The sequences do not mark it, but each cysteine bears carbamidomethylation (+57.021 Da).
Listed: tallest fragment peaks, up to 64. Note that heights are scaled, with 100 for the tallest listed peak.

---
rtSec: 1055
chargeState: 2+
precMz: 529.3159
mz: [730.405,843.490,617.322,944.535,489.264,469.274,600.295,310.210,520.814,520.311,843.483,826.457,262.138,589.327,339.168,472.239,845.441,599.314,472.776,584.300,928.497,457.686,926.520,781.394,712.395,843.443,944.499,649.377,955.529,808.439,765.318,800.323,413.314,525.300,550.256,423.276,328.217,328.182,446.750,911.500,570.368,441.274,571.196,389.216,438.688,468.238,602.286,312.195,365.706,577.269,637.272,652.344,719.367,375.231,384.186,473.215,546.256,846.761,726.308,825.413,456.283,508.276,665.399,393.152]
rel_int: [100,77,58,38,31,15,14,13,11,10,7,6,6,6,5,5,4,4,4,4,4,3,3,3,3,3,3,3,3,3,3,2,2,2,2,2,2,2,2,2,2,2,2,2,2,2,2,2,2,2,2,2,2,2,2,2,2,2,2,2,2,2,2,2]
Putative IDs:
1. LTILQNLDK 99%
Mods: none | Elemental formula: C47H84N12O15 | Monoisotopic mass: 1056.6179 Da | Precursor mass error: -0.6 ppm | Backbone bonds with an ion: 6 of 8 | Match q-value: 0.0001 | Protein match: GPI transamidase component GPI17 (GPI17, Q04080) | Measured neutral mass: 1056.617 Da
Fragment assignments: 730.405 y6+, 843.490 y7+, 617.322 y5+, 944.535 y8+, 489.264 y4+, 469.274 int ILQN, 600.295 y5-NH3+, 310.210 b3-H2O+, 520.814 p-H2O++ isotope, 520.311 p-H2O++, 826.457 y7-NH3+, 262.138 y2+, 472.239 y4-NH3+, 599.314 y5-H2O+, 472.776 y8++, 926.520 y8-H2O+, 712.395 y6-H2O+, 365.706 y6++, 665.399 b6-H2O+

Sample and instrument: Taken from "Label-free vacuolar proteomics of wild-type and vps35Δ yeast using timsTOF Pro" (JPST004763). The origin of the sample is Saccharomyces cerevisiae. Recorded for this sample: strain: BY4741; material: isolated vacuoles; genotype: vps35 deletion; time: stationary phase. The proteins had been digested by trypsin. MS instrument: timsTOF Pro.